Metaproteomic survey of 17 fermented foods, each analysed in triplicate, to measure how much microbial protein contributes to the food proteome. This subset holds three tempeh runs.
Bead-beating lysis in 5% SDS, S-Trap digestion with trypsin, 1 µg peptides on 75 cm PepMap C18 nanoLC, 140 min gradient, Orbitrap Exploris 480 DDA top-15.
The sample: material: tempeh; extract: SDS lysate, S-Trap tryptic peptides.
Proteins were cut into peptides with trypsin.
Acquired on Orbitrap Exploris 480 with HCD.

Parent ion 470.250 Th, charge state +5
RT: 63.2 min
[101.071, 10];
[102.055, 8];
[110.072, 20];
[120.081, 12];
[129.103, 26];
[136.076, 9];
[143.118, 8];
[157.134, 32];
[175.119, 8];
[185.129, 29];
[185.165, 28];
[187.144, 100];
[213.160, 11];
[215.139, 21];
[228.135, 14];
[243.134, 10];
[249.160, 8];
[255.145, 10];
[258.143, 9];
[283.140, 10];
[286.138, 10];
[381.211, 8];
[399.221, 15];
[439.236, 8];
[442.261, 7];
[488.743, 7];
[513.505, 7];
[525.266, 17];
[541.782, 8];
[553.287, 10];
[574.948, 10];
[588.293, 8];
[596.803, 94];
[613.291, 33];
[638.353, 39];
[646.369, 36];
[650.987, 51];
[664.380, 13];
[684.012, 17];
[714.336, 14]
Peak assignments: y1 +R = 175.119; y6 = 714.336; y15³⁺ = 574.948; y16³⁺ +D = 613.291; y17³⁺ +I = 650.987; y18³⁺ +V = 684.012; b2 +IA = 185.129; a2 = 157.134; int IDG = 286.138; immonium Q = 101.071; immonium H = 110.072
Candidates, best first:
1) IALVIDGRGHLQISC[Carbamidomethyl]PHMSSR (highly likely, 90%)
Theoretical neutral mass: 2346.2049 Da | Intensity explained: 29% | Bonds covered: 7 of 20 | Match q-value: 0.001 | Neutral mass: 2346.214 Da | Stretches of unproven order: I1-A2, G7-C15, P16-S20